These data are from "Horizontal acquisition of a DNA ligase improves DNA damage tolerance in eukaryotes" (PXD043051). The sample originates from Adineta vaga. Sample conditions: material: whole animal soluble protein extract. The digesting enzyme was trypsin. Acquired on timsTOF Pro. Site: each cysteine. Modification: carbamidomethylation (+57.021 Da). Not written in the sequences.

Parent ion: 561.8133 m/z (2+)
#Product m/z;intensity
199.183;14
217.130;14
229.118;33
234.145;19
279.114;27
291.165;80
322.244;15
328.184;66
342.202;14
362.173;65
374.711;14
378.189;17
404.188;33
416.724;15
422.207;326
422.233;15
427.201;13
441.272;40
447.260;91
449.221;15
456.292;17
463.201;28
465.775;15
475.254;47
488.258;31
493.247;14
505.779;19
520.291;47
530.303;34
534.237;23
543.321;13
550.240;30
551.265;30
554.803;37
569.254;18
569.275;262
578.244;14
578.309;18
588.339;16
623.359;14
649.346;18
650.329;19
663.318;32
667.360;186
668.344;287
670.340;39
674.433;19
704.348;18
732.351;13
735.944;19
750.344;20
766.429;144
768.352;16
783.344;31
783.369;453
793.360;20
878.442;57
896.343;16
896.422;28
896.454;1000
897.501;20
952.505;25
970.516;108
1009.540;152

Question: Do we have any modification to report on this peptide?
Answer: No modification to report.

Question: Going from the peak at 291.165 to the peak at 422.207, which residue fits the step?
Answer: Gap of 131.042 observed, consistent with residue mass 131.040 for methionine (M).

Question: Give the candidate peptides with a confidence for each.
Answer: LILDVFMGSK
Probability correct: 0.99
Could also be: nothing close

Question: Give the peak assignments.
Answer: 234.145 = y2, 291.165 = y3, 422.207 = y4, 569.275 = y5, 668.344 = y6, 783.369 = y7, 896.454 = y8, 1009.540 = y9, 551.265 = y5-H2O, 650.329 = y6-H2O, 878.442 = y8-H2O, 199.183 = a2, 229.118 = internal-LD, 279.114 = internal-FM, 342.202 = internal-ILD, 362.173 = internal-DVF, 441.272 = internal-ILDV, 475.254 = internal-LDVF

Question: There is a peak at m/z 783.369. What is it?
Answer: The identity of the m/z 783.369 peak is y7: the last 7 residues (DVFMGSK), charge 1+.